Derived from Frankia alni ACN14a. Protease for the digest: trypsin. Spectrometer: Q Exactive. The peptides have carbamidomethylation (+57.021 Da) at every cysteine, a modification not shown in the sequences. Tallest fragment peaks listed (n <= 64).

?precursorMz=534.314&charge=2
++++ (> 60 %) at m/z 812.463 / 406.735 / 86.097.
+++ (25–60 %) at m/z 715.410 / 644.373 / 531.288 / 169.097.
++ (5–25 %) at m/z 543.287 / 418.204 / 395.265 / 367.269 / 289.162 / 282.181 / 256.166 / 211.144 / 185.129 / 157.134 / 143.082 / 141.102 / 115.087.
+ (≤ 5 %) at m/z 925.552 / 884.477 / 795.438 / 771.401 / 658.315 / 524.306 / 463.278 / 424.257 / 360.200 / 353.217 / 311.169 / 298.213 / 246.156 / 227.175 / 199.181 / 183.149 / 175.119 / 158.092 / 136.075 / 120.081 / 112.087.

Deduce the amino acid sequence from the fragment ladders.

The neutral mass of the precursor (m/z 534.314, 2+) is 1066.613 Da.

y ladder, starting at 19.018 for water plus a proton, read from the C-terminus:
y1 175.119: +156.101 = R
y? 289.162: +114.043 = a mass that would fit N, or G + G
y? 418.204: +129.042 = E
y? 531.288: +113.084 = L/I
y? 644.373: +113.085 = L/I
y? 715.410: +71.037 = A
y? 812.463: +97.053 = P
y? 925.552: +113.089 = L/I
The whole peptide (MH+) lies 142.07 above the last y ion, matching a mass that would fit A + A

b ions, from the N-terminus, starting at a proton (1.007):
b2 143.082: +142.075 = a mass that would fit A + A
b3 256.166: +113.084 = L/I
b4 353.217: +97.051 = P
b5 424.257: +71.040 = A

Sequence with mass gaps: [gap 142.075]LPALLE[gap 114.043]R. L stands for leucine or isoleucine, which have the same mass.

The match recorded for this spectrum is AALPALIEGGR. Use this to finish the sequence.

AA weighs 142.074, for the gap of 142.075.
GG weighs 114.043, for the gap of 114.043.
Calculated mass 1066.613 Da; observed 1066.613 Da.

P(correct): 0.99
Labelled peaks: {"imm L/I": 86.097, "imm R-NH3": 112.087, "a2": 115.087, "int. PA-CO": 141.102, "b2": 143.082, "int. AL-CO": 157.134, "y1-NH3": 158.092, "int. PA": 169.097, "y1": 175.119, "int. LP-CO": 183.149, "int. AL": 185.129, "int. LI-CO": 199.181, "int. LP": 211.144, "int. LI": 227.175, "b3": 256.166, "int. ALP": 282.181, "y3": 289.162, "int. ALI": 298.213, "b4": 353.217, "int. LPAL": 395.265, "y8(2+)": 406.735, "y4": 418.204, "b5": 424.257, "y9(2+)": 463.278, "int. PALIE": 524.306, "y5": 531.288, "y6": 644.373, "y7": 715.410, "y8-NH3": 795.438, "y8": 812.463, "y9": 925.552}